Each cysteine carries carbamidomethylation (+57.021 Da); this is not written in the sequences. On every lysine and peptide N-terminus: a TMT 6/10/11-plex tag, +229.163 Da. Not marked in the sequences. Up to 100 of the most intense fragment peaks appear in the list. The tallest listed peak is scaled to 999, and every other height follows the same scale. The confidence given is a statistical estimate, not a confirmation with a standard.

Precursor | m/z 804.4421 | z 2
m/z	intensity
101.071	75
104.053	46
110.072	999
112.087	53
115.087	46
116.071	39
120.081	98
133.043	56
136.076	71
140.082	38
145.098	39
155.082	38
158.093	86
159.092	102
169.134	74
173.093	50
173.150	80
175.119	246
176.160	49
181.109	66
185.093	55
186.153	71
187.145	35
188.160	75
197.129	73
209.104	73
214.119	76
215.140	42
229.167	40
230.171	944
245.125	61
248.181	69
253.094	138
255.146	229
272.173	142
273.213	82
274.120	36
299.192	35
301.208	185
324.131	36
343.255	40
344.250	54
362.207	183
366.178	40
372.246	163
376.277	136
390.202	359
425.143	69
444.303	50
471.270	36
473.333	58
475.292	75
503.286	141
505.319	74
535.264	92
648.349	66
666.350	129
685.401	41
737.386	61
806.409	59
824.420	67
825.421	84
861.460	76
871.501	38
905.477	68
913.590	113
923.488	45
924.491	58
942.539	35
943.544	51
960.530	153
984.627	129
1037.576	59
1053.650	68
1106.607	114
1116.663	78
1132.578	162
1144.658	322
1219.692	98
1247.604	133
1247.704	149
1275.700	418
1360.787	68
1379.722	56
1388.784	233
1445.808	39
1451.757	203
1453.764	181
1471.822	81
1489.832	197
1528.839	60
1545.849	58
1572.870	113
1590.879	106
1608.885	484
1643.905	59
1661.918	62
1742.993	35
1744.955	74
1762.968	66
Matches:
#1 CLYASVLTAQPR 0.99
Molecular formula: C68[13C]4H119N18[15N]O20S
Theoretical neutral mass: 1606.8704 Da
Precursor error: -0.5 ppm
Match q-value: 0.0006
Protein match: Elongation factor 2 (EEF2, P13639)
Protein positions: 728-739
Organism: Homo sapiens
Precursor neutral mass: 1606.870 Da
Order not shown by the fragments: L7-T8, A9-Q10
Matched peaks: Q immonium (101.071), R-NH3 immonium (112.087), C(cam) immonium (133.043), Y immonium (136.076), y1-NH3 (158.093), y1 (175.119), cleaved tag (230.171), y2-NH3 (255.146), y2 (272.173), a1 (362.207), b1 (390.202), y4 (471.270), a2 (475.292), b2 (503.286), b3 (666.350), y6 (685.401), b4 (737.386), b5-H2O (806.409), b5 (824.420), y8 (871.501), b6-H2O (905.477), b6 (923.488), y9 (942.539)

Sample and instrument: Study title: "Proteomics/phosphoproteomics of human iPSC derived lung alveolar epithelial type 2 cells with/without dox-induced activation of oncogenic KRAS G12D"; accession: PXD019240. The origin of the sample is Homo sapiens. Sample conditions: strain: iPSC line with NKX2-1 GFP and SFTPC tdTomato reporters; material: iPSC-derived alveolar epithelial type 2 cells; genotype: doxycycline-inducible KRAS G12D in AAVS1; extract: whole proteome; tmt mix: doxycycline vs vehicle. Proteolysis was carried out with trypsin. The mass spectrometer used for acquisition was Q Exactive HF-X. Fragment peaks have been charge-reduced to 1+ wherever their charge could be determined.